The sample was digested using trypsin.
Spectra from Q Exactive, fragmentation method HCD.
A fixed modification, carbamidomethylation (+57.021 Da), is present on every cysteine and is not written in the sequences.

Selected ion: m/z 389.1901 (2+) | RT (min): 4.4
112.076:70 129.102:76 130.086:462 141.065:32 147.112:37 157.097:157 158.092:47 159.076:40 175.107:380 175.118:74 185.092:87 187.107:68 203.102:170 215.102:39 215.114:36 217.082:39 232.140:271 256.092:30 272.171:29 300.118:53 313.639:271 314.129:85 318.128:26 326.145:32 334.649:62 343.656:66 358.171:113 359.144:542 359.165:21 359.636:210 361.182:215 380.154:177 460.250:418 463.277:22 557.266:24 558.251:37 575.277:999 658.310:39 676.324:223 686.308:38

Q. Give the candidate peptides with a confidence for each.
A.
1) TTDVEGR (very high)

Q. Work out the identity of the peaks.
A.
y1-NH3 158.092
a2 175.107
y1 175.118
b2-H2O 185.092
DV-CO internal 187.107
b2 203.102
DV internal 215.102
y2-NH3 215.114
TD internal 217.082
y2 232.140
b3-H2O 300.118
b3 318.128
y3 361.182
y4 460.250
y5-H2O 557.266
y5-NH3 558.251
y5 575.277
y6-H2O 658.310
y6 676.324

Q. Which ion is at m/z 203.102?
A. At m/z 203.102: b2, corresponding to the first 2 residues (TT), charge 1+.

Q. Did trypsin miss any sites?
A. No site was missed.

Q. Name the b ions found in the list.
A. b2 and b3.